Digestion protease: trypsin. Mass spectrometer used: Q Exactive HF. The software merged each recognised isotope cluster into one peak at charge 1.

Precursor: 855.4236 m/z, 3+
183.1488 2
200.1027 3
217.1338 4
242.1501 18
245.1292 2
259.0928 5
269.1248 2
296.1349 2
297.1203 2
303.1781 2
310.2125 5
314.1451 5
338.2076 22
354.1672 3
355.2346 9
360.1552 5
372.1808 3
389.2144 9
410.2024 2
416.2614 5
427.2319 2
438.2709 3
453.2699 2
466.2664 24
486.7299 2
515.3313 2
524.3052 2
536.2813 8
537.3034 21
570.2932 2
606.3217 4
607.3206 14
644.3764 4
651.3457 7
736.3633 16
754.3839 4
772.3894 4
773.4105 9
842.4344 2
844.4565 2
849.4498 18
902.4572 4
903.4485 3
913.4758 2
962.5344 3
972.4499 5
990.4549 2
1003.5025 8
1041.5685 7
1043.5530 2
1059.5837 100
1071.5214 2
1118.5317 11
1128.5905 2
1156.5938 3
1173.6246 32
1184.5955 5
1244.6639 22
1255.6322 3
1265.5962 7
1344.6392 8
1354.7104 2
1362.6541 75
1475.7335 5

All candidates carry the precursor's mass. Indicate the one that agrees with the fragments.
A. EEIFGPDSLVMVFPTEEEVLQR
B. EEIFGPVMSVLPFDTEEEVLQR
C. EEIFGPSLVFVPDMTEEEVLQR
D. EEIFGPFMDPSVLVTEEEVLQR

Result: B, EEIFGPVMSVLPFDTEEEVLQR. Count the b and y ions that match: 9 for A, 15 for B, 9 for C and 9 for D.

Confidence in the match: 0.99
Peaks accounted for: {"259.0928": "b2", "303.1781": "y2", "310.2125": "VLP internal", "354.1672": "b3-18", "360.1552": "PFD internal", "372.1808": "b3", "416.2614": "y3", "515.3313": "y4", "644.3764": "y5", "754.3839": "b7-18", "772.3894": "b7", "773.4105": "y6", "902.4572": "y7", "972.4499": "b9-18", "990.4549": "b9", "1003.5025": "y8", "1071.5214": "b10-18", "1118.5317": "y9", "1184.5955": "b11-18", "1265.5962": "y10", "1344.6392": "y11-18", "1362.6541": "y11", "1475.7335": "y12"}